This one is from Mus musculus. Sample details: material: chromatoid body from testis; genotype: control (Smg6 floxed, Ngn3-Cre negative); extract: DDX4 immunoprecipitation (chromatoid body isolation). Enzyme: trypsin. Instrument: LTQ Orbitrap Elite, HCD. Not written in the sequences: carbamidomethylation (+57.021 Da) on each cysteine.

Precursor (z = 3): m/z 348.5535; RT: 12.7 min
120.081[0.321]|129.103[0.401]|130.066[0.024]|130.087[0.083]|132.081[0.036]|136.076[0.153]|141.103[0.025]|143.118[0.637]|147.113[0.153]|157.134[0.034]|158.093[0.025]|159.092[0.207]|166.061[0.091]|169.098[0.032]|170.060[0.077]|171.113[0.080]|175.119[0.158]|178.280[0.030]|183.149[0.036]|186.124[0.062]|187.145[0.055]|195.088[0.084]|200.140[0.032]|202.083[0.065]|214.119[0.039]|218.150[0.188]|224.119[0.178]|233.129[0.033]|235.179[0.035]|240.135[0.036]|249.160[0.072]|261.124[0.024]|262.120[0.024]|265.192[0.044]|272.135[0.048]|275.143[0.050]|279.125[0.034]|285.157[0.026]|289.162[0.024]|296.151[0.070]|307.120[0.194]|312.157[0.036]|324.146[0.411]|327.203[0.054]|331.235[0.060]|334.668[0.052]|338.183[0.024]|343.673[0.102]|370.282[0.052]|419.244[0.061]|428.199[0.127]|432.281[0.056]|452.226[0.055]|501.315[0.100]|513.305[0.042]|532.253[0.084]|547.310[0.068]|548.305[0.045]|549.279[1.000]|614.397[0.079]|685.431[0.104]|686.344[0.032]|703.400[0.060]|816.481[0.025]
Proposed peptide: VKLGVDTIAK
Match confidence: 90%
PTMs: none
Calculated mass: 1042.6386 Da
Mass error: +0.0 ppm
Backbone bonds with an ion: 7 of 9
Species: Mus musculus
Measured neutral mass: 1042.639 Da
Stretches of unproven order: V1-K2, G4-V5
Identified fragments: 129.103 [y1-H2O] | 130.087 [y1-NH3] | 147.113 [y1] | 200.140 [y2-H2O] | 218.150 [y2] | 331.235 [y3] | 432.281 [y4] | 547.310 [y5] | 703.400 [y7] | 816.481 [y8]